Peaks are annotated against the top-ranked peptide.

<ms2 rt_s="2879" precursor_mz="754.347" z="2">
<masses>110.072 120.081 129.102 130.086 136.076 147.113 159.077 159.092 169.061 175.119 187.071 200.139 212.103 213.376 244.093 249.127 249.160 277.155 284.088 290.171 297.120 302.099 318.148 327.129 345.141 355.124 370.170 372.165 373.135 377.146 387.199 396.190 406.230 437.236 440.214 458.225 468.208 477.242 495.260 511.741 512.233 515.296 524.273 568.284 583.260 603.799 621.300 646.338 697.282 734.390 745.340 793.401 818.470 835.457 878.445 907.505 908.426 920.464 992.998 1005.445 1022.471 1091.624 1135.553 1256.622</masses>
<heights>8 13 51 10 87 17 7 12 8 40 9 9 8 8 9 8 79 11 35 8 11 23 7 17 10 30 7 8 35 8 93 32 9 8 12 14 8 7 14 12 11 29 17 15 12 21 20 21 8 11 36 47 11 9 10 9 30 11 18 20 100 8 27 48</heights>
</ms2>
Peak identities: immonium F = 120.081 | a2+ = 159.077 | b2-H2O+ = 169.061 | y1+ = 175.119 | b2+ = 187.071 | internal-GDA = 244.093 | b3-H2O+ = 284.088 | b3+ = 302.099 | a4+ = 345.141 | b4-H2O+ = 355.124 | y3-NH3+ = 370.170 | b4+ = 373.135 | internal-NDF = 377.146 | y3+ = 387.199 | b5-H2O+ = 468.208 | y8++ = 511.741 | y4+ = 515.296 | y9++ = 568.284 | y10++ = 603.799 | y5+ = 646.338 | b7-H2O+ = 697.282 | precursor-H2O++ = 745.340 | y6+ = 793.401 | y7+ = 908.426 | y8-NH3+ = 1005.445 | y8+ = 1022.471 | y9+ = 1135.553
Ranking:
1) EGDAINDFMKPDR - confident, 99%
PTMs: none | Formula: C63H98N18O23S | Cleavages seen: 10 of 12 | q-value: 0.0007

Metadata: Sampled organism(s): Maribacter sp. MAR_2009_72. Recorded for this sample: strain: MAR_2009_72 (DSM 29384); material: cells; medium: HaHa_100V with 0.3 g/L casamino acids; treatment: galactose; dose: 2 g/L; time: harvest at OD600 0.25. Proteins were digested with trypsin. Spectra from Q Exactive HF, fragmentation method HCD.